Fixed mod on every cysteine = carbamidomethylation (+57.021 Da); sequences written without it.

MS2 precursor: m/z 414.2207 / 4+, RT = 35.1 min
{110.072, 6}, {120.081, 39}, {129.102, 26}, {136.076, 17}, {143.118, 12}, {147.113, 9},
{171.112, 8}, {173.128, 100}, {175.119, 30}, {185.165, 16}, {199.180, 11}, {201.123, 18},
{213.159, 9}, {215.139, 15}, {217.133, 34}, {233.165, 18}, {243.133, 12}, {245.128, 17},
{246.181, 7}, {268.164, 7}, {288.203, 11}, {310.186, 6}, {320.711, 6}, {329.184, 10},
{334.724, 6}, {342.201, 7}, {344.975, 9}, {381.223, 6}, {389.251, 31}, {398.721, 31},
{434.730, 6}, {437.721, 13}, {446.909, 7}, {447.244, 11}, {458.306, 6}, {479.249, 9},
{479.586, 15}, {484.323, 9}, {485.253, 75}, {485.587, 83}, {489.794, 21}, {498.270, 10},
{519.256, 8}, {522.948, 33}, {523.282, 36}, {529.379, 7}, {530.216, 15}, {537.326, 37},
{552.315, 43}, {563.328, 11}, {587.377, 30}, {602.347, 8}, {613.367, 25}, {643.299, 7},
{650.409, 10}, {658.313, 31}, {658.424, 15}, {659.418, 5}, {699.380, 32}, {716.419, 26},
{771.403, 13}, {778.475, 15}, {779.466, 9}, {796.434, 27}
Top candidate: SLDREEKPFYTLR (confident, 99%)
PTMs: none; Chemical formula: C74H116N20O23; Monoisotopic mass: 1652.8522 Da; Precursor mass error: +0.9 ppm; Share of listed intensity explained: 51%; Backbone bonds with an ion: 9 of 12; Source protein: Cadherin-12 (CDH12, P55289); Residues: 116-128; Order not shown by the fragments: R4-K7
Fragment ions:
120.081  F immonium
136.076  Y immonium
173.128  a2
175.119  y1
201.123  b2
288.203  y2
389.251  y3
398.721  y6²⁺
446.909  y10³⁺
485.253  y11³⁺
485.587  y11³⁺ 13C
522.948  y12³⁺
523.282  y12³⁺ 13C
530.216  internal DREE
552.315  y4
699.380  y5
796.434  y6

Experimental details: The sample derives from Homo sapiens. Enzymatic digestion was performed using trypsin. Fragment ions were generated by HCD.